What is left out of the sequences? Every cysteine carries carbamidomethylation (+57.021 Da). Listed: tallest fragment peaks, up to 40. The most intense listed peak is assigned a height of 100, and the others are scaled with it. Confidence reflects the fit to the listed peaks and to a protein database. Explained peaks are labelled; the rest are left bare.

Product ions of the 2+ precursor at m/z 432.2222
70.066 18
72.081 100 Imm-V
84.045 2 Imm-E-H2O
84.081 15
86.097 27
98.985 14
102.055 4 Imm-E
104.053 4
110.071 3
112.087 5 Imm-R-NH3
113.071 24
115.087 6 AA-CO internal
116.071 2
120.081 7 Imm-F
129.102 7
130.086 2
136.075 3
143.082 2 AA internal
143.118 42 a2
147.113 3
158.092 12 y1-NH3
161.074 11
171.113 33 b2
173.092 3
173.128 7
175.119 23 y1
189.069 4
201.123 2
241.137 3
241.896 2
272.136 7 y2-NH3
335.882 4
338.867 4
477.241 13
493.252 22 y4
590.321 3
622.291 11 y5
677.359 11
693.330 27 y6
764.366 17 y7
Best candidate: VAAEGFNR
Confidence: almost certain, 99%
Mods: none
Calculated mass: 862.4297 Da
Matched intensity: 63%
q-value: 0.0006

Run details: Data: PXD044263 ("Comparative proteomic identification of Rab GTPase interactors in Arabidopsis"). Organism of origin: Arabidopsis thaliana. Recorded for this sample: strain: Col-0; material: roots; treatment: naphthyl acetic acid; dose: 5 µM; time: 3 days after treatment (17 days growth); medium: 0.3x Murashige and Skoog, 1% sucrose, liquid; extract: anti-GFP co-immunoprecipitation of crosslinked microsomes. Proteins were digested with trypsin. Spectrometer: Q Exactive.